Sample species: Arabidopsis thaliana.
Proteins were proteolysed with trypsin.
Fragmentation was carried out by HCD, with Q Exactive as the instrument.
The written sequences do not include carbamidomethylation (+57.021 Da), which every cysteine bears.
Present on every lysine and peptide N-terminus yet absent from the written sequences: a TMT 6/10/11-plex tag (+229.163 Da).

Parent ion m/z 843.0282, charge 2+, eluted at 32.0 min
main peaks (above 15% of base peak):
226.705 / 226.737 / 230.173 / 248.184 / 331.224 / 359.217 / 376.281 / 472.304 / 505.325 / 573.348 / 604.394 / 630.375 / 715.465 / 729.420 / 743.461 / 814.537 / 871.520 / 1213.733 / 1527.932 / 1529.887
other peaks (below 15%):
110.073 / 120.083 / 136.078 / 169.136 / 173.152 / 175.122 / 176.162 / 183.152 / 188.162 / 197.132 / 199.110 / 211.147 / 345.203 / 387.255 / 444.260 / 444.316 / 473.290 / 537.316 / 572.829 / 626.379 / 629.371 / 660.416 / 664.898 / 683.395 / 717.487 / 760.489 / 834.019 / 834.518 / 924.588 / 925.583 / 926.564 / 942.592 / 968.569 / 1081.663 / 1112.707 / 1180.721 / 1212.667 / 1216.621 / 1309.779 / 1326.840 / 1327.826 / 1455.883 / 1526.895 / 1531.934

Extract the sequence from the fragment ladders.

Taking the precursor at m/z 843.0282 with its charge of 2+, we get a neutral mass of 1684.042 Da.

y series, read from the C-terminus, starting from water plus a proton (19.018):
y1 376.281: +357.263 = K(+229.16)
y2 505.325: +129.044 = E
y3 604.394: +99.069 = V
y4 717.487: +113.093 = L/I
y5 814.537: +97.050 = P
y6 942.592: +128.055 = Q
y8 1112.707: +170.115 = maybe A + V, or G + L/I; order not shown
y10 1326.840: +214.133 = maybe L/I + T; order not shown
Delta (MH+ - last y): 358.21 = E with the terminal +229.16

b ions in order from the N-terminus, measured from a proton (1.007):
b1 359.217: +358.210 = E with the terminal +229.16
b2 472.304: +113.087 = L/I
b3 573.348: +101.044 = T
b4 630.375: +57.027 = G
b5 743.461: +113.086 = L/I
b6 871.520: +128.059 = Q
b7 968.569: +97.049 = P
b8 1081.663: +113.094 = L/I
b9 1180.721: +99.058 = V
b10 1309.779: +129.058 = E
End of the b ladder to MH+ - H2O: 357.26 = K(+229.16)

ELTGLQPIVEK, calculated mass 1684.018 Da, is the peptide that was matched. Note that the steps do not separate L from I.

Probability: 99%
Identified fragments:
376.281,y_1
505.325,y_2
604.394,y_3
717.487,y_4
814.537,y_5
942.592,y_6
1112.707,y_8
1213.733,y_9
1326.840,y_10
359.217,b_1
472.304,b_2
573.348,b_3
630.375,b_4
743.461,b_5
871.520,b_6
968.569,b_7
1081.663,b_8
1180.721,b_9
1309.779,b_10
924.588,y_6-H2O
925.583,y_6-NH3
331.224,a_1
715.465,a_5
834.019,p-H2O^2+
834.518,p-NH3^2+
183.152,internal PI-CO
211.147,internal PI
230.173,cleaved tag
1327.826,y_10 isotope